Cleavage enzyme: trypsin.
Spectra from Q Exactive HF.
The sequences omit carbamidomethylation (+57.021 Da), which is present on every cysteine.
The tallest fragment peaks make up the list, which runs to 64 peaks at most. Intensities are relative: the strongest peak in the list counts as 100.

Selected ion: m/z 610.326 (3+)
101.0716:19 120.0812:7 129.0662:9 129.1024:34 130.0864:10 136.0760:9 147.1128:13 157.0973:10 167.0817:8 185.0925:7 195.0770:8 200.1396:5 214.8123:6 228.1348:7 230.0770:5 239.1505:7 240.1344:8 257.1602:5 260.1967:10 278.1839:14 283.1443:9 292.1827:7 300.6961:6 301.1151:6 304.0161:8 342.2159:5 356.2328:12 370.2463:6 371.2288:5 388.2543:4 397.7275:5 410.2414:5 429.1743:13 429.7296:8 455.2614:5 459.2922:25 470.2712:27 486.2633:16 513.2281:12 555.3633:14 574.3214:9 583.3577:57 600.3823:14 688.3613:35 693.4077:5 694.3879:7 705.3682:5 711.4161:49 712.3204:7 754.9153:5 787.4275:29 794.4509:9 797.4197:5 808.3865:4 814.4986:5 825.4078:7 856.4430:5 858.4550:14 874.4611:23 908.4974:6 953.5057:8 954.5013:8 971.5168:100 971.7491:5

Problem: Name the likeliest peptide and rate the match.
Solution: KQVGGIQM[Oxidation]PSVNDAQIK
Confidence: very strong
Lower-ranked matches: nothing close

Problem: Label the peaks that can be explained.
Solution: 101.07 (imm Q) | 120.08 (b2-H2O 2+) | 129.10 (y1-H2O) | 130.09 (y1-NH3) | 147.11 (y1) | 157.10 (VG internal) | 167.08 (PS-H2O internal) | 185.09 (PS internal) | 200.14 (QV-CO internal) | 228.13 (QV internal) | 230.08 (ND internal) | 239.15 (b2-H2O) | 240.13 (b2-NH3) | 257.16 (b2) | 260.20 (y2) | 292.18 (b6 2+) | 301.12 (NDA internal) | 356.23 (b3) | 370.25 (y3-H2O) | 371.23 (y3-NH3) | 388.25 (y3) | 429.17 (NDAQ internal) | 429.73 (b8 2+) | 459.29 (y4) | 470.27 (b5) | 486.26 (y9 2+) | 513.23 (PSVND internal) | 555.36 (a6) | 574.32 (y5) | 583.36 (b6) | 688.36 (y6) | 693.41 (b7-H2O) | 694.39 (b7-NH3) | 711.42 (b7) | 787.43 (y7) | 794.45 (b8-CH4SO) | 856.44 (y8-H2O) | 858.46 (b8) | 874.46 (y8) | 953.51 (y9-H2O) | 954.50 (y9-NH3) | 971.52 (y9)